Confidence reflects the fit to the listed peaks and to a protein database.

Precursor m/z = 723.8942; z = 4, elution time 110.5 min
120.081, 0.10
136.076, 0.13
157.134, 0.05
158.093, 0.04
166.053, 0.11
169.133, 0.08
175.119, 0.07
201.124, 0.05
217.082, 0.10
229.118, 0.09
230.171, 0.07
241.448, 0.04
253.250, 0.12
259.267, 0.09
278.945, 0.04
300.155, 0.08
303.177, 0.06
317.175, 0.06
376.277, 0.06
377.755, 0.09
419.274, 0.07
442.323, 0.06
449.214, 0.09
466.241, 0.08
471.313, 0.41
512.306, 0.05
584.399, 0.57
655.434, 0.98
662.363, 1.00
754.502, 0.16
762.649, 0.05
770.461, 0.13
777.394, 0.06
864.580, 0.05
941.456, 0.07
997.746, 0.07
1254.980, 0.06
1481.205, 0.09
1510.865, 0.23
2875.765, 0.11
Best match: [TMT6plex]-GIALAVTDAALDLVLAESYDPVYGAR
Confidence in the match: fairly high
Other possibilities: none
Modifications: a TMT 6/10/11-plex tag on the N-terminus; Explained intensity: 68%; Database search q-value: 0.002; Source protein: Chaperone protein ClpB1 (KIW84_041651, A0A9D4XAN9); Protein positions: 795-820
Peak labels:
120.081, 0.10 <unknown>
136.076, 0.13 <Y immonium>
157.134, 0.05 <unknown>
158.093, 0.04 <y1-NH3>
166.053, 0.11 <unknown>
169.133, 0.08 <unknown>
175.119, 0.07 <y1>
201.124, 0.05 <VT internal>
217.082, 0.10 <TD internal>
229.118, 0.09 <LD internal>
230.171, 0.07 <intact tag>
241.448, 0.04 <unknown>
253.250, 0.12 <unknown>
259.267, 0.09 <unknown>
278.945, 0.04 <unknown>
300.155, 0.08 <ALD internal>
303.177, 0.06 <y3>
317.175, 0.06 <unknown>
376.277, 0.06 <unknown>
377.755, 0.09 <unknown>
419.274, 0.07 <unknown>
442.323, 0.06 <unknown>
449.214, 0.09 <y4-NH3>
466.241, 0.08 <y4>
471.313, 0.41 <b3>
512.306, 0.05 <unknown>
584.399, 0.57 <b4>
655.434, 0.98 <b5>
662.363, 1.00 <y6>
754.502, 0.16 <b6>
762.649, 0.05 <unknown>
770.461, 0.13 <unknown>
777.394, 0.06 <y7>
864.580, 0.05 <unknown>
941.456, 0.07 <unknown>
997.746, 0.07 <unknown>
1254.980, 0.06 <unknown>
1481.205, 0.09 <unknown>
1510.865, 0.23 <unknown>
2875.765, 0.11 <unknown>

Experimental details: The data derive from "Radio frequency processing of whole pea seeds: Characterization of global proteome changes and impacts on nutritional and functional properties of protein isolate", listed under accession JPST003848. The analysed material came from Lathyrus oleraceus subsp. oleraceus. Protein isolate from pea seeds, TMT labelling, fractionation into 8 fractions per plex, LC-MS/MS on Q Exactive. The protease used was trypsin. Data were collected on Q Exactive.